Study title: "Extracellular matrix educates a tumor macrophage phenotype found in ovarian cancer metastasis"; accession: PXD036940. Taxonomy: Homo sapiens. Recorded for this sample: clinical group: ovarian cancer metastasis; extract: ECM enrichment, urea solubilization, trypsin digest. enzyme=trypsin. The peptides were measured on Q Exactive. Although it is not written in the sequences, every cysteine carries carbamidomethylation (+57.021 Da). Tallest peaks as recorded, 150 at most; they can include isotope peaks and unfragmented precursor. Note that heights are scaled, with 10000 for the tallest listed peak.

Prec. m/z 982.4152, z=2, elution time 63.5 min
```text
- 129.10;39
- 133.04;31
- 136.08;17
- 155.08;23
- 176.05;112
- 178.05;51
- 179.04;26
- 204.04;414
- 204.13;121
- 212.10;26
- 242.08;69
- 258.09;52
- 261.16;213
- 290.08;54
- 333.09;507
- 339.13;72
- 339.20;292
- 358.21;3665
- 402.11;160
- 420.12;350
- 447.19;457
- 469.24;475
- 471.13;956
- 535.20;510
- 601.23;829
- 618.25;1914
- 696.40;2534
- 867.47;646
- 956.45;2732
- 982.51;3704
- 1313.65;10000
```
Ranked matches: {"[Carbamyl]-CESCAPGYEGNPIQPGGK": "highly likely, 90%"}
Formula: C80H122N24O30S2 | Matched intensity: 71% | Bond coverage: 9 of 17 | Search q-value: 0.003 | Protein match: Basement membrane-specific heparan sulfate proteoglycan core protein (HSPG2, P98160) | Position in protein: 851-868 | Protein's organism: Homo sapiens | Observed mass: 1962.816 Da | Order not fixed by the main ion series: C4-A5, P6-E9, G10-N11, P12-Q14, G17-K18
Ions assigned:
1313.65: y(13)
358.21: y(4)
696.40: y(7)
618.25: internal-PGYEGN
867.47: y(9)
333.09: b(2)
469.24: y(5)-NH3
447.19: internal-PGYE
204.04: b(1)
420.12: b(3)
339.20: internal-PIQ
261.16: y(3)
402.11: b(3)-H2O
204.13: y(2)
176.05: a(1)
129.10: y(1)-H2O
133.04: Imm-C(cam)
212.10: internal-NP
155.08: internal-PG
136.08: Imm-Y